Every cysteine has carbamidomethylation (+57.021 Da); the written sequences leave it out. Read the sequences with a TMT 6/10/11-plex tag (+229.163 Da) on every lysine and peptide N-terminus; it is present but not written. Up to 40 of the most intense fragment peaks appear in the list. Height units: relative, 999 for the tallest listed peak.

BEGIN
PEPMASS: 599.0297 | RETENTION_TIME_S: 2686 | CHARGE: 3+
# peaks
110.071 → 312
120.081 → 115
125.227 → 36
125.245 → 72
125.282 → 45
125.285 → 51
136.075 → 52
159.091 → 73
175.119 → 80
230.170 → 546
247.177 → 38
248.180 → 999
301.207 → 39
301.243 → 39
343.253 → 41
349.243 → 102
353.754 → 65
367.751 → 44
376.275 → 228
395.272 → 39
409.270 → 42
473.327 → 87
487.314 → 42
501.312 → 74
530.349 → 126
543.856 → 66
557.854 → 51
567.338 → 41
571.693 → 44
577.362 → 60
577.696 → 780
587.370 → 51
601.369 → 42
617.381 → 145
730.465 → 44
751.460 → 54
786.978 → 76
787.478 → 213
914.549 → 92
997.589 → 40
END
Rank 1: FKM[Oxidation]PSLSGPK, 0.50; FKM[Oxidation]PSISGPK, 0.50
Observed mass: 1794.067 Da
Assignments (first sequence): imm(F) 120.081, intact tag 230.170, a1 349.243, b2++ 367.751, y1 376.275, y2 473.327, y3 530.349, precursor-CH4SO+++ 577.696, y4 617.381, y5 730.465, y7 914.549, y8-CH4SO 997.589

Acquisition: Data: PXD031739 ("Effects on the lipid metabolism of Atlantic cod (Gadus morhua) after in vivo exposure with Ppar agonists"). Source organism: Gadus morhua. Juvenile male Atlantic cod were injected with the Ppar agonists WY-14,643 or GW501516 at low and high dose, or with solvent control. Liver proteomics with TMT 10-plex labelling was used to study effects on lipid metabolism. Conditions of this sample: material: liver. Proteolysis: trypsin. Instrument and fragmentation method: Q Exactive, HCD.